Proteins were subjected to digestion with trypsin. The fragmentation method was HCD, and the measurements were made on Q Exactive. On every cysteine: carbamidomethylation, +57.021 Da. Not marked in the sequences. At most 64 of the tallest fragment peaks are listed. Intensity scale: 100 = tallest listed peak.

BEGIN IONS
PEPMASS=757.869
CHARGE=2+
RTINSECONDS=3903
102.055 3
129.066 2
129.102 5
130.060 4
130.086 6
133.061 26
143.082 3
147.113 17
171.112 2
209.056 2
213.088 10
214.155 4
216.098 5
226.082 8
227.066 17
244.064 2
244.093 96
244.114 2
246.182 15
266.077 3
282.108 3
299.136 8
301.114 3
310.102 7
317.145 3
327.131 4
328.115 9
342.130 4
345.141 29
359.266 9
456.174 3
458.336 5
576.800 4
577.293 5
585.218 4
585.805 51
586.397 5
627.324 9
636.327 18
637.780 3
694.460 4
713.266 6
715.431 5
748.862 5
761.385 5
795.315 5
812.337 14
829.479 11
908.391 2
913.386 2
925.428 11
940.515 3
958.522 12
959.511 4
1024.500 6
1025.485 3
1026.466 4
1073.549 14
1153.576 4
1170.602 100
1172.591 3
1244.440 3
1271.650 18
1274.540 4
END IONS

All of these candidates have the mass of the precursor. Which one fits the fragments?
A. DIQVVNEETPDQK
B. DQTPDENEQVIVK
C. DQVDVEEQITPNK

Candidate B: DQTPDENEQVIVK. b and y ions matched in the spectrum: 1 for A, 15 for B and 5 for C.

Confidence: firm
Peaks accounted for:
ion	m/z
y(1)	147.113
y(2)	246.182
y(3)	359.266
y(4)	458.336
y(5)	586.397
y(6)	715.431
y(7)	829.479
y(8)	958.522
y(9)	1073.549
y(10)	1170.602
y(10)^2	585.805
y(11)	1271.650
y(11)^2	636.327
b(2)	244.093
b(3)	345.141
y(1)-H2O	129.102
y(1)-NH3	130.086
y(8)-H2O	940.515
y(10)-NH3	1153.576
y(10)-H2O^2	576.800
y(10)-NH3^2	577.293
y(11)-H2O^2	627.324
b(2)-H2O	226.082
b(2)-NH3	227.066
b(3)-H2O	327.131
b(3)-NH3	328.115
a(2)	216.098
a(3)	317.145
parent-H2O^2	748.862
internal PD	213.088
internal PDE	342.130
internal PDEN	456.174
internal PDENE	585.218
Imm-E	102.055